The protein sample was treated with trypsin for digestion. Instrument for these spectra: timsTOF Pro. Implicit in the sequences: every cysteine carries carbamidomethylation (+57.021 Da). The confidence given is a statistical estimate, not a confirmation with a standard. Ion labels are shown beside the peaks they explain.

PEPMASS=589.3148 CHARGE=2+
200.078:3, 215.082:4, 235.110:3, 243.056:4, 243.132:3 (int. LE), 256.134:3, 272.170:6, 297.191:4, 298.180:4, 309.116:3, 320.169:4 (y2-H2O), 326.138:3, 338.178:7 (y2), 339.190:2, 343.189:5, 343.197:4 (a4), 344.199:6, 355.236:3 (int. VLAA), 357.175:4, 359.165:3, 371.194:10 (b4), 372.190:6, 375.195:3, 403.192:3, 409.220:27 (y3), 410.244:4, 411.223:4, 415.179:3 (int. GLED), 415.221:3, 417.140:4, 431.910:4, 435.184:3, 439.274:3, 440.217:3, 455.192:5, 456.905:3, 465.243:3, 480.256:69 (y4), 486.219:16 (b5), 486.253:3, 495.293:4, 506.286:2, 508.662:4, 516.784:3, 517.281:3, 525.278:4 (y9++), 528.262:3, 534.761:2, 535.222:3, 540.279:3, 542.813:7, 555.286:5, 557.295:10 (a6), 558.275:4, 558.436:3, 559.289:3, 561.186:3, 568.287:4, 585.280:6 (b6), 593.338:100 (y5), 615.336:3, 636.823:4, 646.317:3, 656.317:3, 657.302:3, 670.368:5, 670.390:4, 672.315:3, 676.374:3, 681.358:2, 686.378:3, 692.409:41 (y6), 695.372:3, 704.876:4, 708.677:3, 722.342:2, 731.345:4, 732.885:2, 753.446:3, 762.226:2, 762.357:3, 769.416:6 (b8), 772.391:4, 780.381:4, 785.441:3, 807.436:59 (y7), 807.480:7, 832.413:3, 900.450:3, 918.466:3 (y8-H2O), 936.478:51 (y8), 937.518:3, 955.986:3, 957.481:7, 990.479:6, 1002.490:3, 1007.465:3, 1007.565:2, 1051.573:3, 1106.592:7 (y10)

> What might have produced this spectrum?
1. AGLEDVLAAYR 0.99

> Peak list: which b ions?
b4, b5, b6 and b8.

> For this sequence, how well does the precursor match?
From the calculated m/z, 589.3142, an error of +1.0 ppm follows.

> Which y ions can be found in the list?
y2, y3, y4, y5, y6, y7, y8, y9 and y10.

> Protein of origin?
Acetyl esterase (CCNA_00810, A0A0H3C6L6), residues 191 to 201.